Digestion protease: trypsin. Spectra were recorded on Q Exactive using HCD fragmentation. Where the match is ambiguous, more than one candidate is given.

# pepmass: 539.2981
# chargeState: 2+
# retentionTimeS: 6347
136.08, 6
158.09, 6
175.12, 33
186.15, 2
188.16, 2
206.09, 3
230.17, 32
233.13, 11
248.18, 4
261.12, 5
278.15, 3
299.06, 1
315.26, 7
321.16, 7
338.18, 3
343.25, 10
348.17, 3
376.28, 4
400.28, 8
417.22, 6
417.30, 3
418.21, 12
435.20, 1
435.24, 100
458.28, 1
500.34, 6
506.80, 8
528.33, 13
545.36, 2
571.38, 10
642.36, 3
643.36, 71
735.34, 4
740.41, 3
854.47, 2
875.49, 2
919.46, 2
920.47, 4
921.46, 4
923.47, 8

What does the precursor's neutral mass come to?
1076.582 Da, obtained as 2 × (m/z − 1.00728).

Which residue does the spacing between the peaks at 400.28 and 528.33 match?
The difference is 128.05, which corresponds to glutamine (Q), residue mass 128.06.

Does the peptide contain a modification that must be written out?
Yes, list a TMT 6/10/11-plex tag on the N-terminus.

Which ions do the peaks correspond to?
175.12 y1
338.18 y2
435.24 y3
735.34 y6
343.25 b1
400.28 b2
528.33 b3
643.36 b4
740.41 b5
158.09 y1-17
321.16 y2-17
417.22 y3-18
418.21 y3-17
315.26 a1
500.34 a3
233.13 int PY-28
261.12 int PY
136.08 immonium Y
230.17 cleaved tag

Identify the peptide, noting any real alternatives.
(tmt)-LGQDPYR
Match confidence: firm, 99%

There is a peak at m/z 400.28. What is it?
At m/z 400.28: b2, corresponding to the first 2 residues (LG), charge 1+.